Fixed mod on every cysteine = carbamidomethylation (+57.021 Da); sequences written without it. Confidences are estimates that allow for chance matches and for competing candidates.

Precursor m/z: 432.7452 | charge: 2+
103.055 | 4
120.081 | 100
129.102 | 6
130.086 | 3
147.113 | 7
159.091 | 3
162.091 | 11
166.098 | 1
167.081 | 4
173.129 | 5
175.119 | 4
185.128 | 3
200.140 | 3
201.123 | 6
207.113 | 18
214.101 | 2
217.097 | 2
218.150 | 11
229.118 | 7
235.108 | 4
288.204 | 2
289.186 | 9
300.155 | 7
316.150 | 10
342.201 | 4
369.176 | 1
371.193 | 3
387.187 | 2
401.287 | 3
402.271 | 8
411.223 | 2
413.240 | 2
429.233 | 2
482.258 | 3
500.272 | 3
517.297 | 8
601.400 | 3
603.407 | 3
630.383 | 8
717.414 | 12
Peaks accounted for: 147.113 y1 +K; 218.150 y2 +A; 289.186 y3 +A; 402.271 y4 +L; 517.297 y5 +D; 630.383 y6 +L; 717.414 y7 +S; 235.108 b2 +FS; 129.102 y1-H2O; 130.086 y1-NH3; 200.140 y2-H2O; 201.123 y2-NH3; 500.272 y5-NH3; 217.097 b2-H2O; 207.113 a2; 185.128 int LA; 229.118 int LD; 300.155 int DLA; 316.150 int SLD; 342.201 int LDL; 371.193 int DLAA; 413.240 int LDLA; 429.233 int SLDL; 120.081 F immonium
Leading candidate: FSLDLAAK 99%
Chemical formula: C40H65N9O12 | Monoisotopic mass: 863.4753 Da | Mass error: +0.7 ppm | Matched intensity: 83% | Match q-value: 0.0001 | From protein: Aminopeptidase (NCU09228, Q7S394) | Organism: Neurospora crassa | Residues the ladder does not order: none

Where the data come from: The sample comes from Neurospora crassa. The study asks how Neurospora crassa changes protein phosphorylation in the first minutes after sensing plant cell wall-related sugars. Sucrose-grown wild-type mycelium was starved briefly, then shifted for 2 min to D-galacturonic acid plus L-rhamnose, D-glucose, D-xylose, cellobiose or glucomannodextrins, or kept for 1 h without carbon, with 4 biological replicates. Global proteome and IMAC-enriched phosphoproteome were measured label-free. Recorded for this sample: strain: FGSC 2489; genotype: wild type; medium: Vogel's salts, pre-grown on 2% sucrose; treatment: glucomannodextrins; dose: 2 mM; time: 2 minute. Cleaved with trypsin. Run on Q Exactive.